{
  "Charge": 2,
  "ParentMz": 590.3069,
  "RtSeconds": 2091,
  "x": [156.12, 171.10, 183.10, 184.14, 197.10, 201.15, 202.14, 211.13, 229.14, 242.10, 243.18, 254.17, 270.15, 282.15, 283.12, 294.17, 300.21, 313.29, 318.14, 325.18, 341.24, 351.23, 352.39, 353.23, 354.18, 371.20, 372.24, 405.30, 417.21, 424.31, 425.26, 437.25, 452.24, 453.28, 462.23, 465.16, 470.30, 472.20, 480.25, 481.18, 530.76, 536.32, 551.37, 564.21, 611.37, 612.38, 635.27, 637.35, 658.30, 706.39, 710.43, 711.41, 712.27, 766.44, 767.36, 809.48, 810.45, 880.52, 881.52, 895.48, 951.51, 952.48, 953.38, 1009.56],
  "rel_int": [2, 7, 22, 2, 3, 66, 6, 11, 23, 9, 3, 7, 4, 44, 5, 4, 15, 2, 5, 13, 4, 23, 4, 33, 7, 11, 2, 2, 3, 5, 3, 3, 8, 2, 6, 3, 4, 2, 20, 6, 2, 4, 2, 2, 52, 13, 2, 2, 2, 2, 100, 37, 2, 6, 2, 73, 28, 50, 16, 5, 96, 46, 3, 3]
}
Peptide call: EVAAVVMEGFK
Confidence: 0.99
Molecular formula: C53H86N12O16S; Cleavages seen: 8 of 10; Precursor neutral mass: 1178.599 Da; Order not fixed by the main ion series: E1-V2, F10-K11
Peak labels: 294.17 is y2, 351.23 is y3, 480.25 is y4, 611.37 is y5, 710.43 is y6, 809.48 is y7, 405.30 is y7++, 880.52 is y8, 951.51 is y9, 229.14 is b2, 300.21 is b3, 371.20 is b4, 470.30 is b5, 462.23 is y4-H2O, 211.13 is b2-H2O, 282.15 is b3-H2O, 353.23 is b4-H2O, 452.24 is b5-H2O, 551.37 is b6-H2O, 201.15 is a2, 352.39 is y3 isotope, 372.24 is b4 isotope, 453.28 is b5-H2O isotope, 481.18 is y4 isotope, 612.38 is y5 isotope, 711.41 is y6 isotope, 810.45 is y7 isotope, 881.52 is y8 isotope, 952.48 is y9 isotope

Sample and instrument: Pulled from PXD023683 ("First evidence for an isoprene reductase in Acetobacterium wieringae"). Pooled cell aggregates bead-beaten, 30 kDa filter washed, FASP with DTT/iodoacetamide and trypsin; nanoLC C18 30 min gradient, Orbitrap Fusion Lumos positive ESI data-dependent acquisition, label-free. The sample: organism: enrichment culture (Acetobacterium wieringae and Comamonas sp.); material: cells; medium: H2/bicarbonate minimal medium; treatment: no isoprene; time: 10 days. The peptides result from digestion with trypsin. Which instrument and fragmentation? Orbitrap Fusion Lumos and HCD. Low-resolution MS/MS; allow 0.5 m/z on fragment masses.